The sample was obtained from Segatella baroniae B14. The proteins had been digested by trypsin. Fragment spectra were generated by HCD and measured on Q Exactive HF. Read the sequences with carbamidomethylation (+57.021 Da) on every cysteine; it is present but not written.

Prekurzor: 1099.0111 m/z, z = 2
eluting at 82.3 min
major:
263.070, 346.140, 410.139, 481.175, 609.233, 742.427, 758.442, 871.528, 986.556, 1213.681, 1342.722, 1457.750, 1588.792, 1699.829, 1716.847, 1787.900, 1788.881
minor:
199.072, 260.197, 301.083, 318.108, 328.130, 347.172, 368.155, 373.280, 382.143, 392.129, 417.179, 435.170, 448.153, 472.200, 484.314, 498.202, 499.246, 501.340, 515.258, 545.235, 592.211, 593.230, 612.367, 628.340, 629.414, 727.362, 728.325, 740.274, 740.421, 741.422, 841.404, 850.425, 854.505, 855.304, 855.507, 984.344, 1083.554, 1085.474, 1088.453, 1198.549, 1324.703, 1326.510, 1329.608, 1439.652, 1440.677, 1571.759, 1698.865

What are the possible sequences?
M(ox)DFAQMDELNDIEQQLIK - firm

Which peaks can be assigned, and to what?
mz,ion
410.139,b3
1588.792,y13
1457.750,y12
263.070,b2
1213.681,y10
1342.722,y11
758.442,y6
1699.829,y14-NH3
481.175,b4
1787.900,y15
871.528,y7
1716.847,y14
986.556,y8
609.233,b5
346.140,b3-CH4SO
741.422,y6-NH3
501.340,y4
373.280,y3
740.274,b6
382.143,a3
612.367,y5-NH3
1324.703,y11-H2O
199.072,b2-CH4SO
392.129,b3-H2O
417.179,b4-CH4SO
260.197,y2
1571.759,y13-NH3
984.344,b8
854.505,y7-NH3
855.304,b7
347.172,int FAQ
545.235,b5-CH4SO
484.314,y4-NH3
1326.510,b11
850.425,y14-NH3 2+
592.211,b5-NH3

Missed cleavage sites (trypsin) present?
It has none.

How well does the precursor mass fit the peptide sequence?
Computed m/z 1099.0112, giving -0.1 ppm error.

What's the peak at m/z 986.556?
That peak, m/z 986.556, is y8: the last 8 residues (DIEQQLIK), charge 1+.